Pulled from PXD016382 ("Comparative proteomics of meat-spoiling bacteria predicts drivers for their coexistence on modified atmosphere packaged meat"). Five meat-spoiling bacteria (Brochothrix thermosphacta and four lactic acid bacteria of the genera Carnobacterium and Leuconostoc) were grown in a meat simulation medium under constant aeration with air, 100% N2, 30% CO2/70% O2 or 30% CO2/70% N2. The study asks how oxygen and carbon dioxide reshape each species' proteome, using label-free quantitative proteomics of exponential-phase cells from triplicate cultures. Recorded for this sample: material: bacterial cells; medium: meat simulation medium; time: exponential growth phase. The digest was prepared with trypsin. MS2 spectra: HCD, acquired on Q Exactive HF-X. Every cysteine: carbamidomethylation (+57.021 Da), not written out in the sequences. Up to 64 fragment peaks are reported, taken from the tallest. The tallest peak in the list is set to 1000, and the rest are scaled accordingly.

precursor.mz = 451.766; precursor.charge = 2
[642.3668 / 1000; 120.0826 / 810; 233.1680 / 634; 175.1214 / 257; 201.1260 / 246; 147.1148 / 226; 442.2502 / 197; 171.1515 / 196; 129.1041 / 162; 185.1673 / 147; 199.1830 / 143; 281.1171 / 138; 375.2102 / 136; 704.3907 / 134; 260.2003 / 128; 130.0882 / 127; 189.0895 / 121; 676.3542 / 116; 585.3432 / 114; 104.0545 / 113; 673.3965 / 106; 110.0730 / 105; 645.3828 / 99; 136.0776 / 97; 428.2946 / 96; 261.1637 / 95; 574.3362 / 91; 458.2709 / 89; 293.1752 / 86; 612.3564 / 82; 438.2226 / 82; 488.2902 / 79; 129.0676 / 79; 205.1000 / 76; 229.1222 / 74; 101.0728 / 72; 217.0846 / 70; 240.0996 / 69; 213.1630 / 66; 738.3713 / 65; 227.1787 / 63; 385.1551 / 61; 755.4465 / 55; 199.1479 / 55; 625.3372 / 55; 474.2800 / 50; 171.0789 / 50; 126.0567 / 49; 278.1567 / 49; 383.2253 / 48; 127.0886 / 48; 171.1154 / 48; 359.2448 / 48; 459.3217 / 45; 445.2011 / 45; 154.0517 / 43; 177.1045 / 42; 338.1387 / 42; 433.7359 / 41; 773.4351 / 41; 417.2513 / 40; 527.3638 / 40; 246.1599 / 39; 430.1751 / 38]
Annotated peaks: 175.12: y1, 417.25: y3, 488.29: y4, 585.34: y5, 293.18: y5^2, 642.37: y6, 755.45: y7, 261.16: b2, 625.34: y6-17, 233.17: a2, 171.12: IG internal, 120.08: immonium F
ID: FIGPAIER
Confidence: 0.99
PTMs: none | Chemical formula: C42H67N11O11 | Calculated mass: 901.5022 Da | Matched intensity: 41% | Cleavages seen: 6 of 7 | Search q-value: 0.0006 | Neutral mass: 901.517 Da